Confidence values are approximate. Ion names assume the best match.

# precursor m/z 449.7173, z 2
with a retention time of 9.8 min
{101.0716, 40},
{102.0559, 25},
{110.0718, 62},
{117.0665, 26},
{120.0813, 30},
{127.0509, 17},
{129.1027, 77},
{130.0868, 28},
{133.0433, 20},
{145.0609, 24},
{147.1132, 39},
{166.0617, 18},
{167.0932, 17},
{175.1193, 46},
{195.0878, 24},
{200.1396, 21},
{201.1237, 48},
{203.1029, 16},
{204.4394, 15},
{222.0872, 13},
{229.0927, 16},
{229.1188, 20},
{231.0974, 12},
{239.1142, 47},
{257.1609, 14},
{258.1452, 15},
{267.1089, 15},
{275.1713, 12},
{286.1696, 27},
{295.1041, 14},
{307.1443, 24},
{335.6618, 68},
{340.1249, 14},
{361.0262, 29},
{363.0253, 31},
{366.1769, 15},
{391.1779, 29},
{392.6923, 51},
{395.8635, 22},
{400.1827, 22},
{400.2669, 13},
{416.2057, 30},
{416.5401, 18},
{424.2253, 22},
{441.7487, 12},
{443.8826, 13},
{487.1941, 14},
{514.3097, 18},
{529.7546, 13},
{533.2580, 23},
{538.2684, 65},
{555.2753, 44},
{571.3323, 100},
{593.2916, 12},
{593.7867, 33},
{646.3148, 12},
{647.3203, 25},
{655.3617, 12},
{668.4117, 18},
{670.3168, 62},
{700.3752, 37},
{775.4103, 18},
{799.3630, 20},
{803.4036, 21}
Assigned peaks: 147.1132 is y1 +K | 275.1713 is y2 +Q | 533.2580 is y4 +EE | 670.3168 is y5 +H | 335.6618 is y5++ | 799.3630 is y6 +E | 400.1827 is y6++ | 229.1188 is b2 +VE | 366.1769 is b3 +H | 129.1027 is y1-H2O | 130.0868 is y1-NH3 | 257.1609 is y2-H2O | 258.1452 is y2-NH3 | 391.1779 is y6-H2O++ | 201.1237 is a2 | 101.0716 is imm. Q | 102.0559 is imm. E | 110.0718 is imm. H
Possible identities:
  VEHEEQK: 95%
Elemental formula: C37H59N11O15; Calculated mass: 897.4192 Da; Intensity explained: 35%; Bonds covered: 5 of 6; Source protein: Splicing factor C9orf78 (C9orf78, Q9NZ63); Protein's organism: Homo sapiens; Precursor neutral mass: 897.420 Da; Order taken from the database: none

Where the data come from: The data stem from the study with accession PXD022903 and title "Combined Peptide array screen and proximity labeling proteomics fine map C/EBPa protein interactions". The sample was prepared from Homo sapiens. The sample: strain: NB4; material: cells; extract: neutravidin pulldown of biotinylated proteins; method: BioID, label-free DDA, Q Exactive HF-X. Digest: trypsin. MS2 fragmentation method: HCD.